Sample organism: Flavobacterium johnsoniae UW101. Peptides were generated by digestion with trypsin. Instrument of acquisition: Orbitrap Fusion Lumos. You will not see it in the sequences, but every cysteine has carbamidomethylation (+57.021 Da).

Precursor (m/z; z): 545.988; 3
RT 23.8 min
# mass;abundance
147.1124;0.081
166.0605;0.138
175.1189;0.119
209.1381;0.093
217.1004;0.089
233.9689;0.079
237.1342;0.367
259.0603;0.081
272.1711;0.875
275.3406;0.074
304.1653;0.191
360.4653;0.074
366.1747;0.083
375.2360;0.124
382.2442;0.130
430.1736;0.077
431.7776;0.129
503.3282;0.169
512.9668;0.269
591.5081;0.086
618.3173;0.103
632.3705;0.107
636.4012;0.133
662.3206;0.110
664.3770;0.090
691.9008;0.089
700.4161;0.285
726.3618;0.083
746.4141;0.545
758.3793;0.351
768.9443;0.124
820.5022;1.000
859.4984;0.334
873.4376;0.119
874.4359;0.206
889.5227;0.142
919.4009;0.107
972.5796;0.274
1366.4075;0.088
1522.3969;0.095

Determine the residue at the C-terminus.
The residue is lysine (K).

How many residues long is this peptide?
The peptide is 14 residues long.

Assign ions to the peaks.
147.1124 y1 | 209.1381 a2 | 237.1342 b2 | 366.1747 b3 | 503.3282 y4 | 512.9668 y13^3+ | 632.3705 y5 | 664.3770 b6 | 691.9008 y12-17^2+ | 700.4161 y12^2+ | 746.4141 y6 | 768.9443 y13^2+ | 859.4984 y7 | 972.5796 y8

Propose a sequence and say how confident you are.
VHEGKIIINETVRK (99%)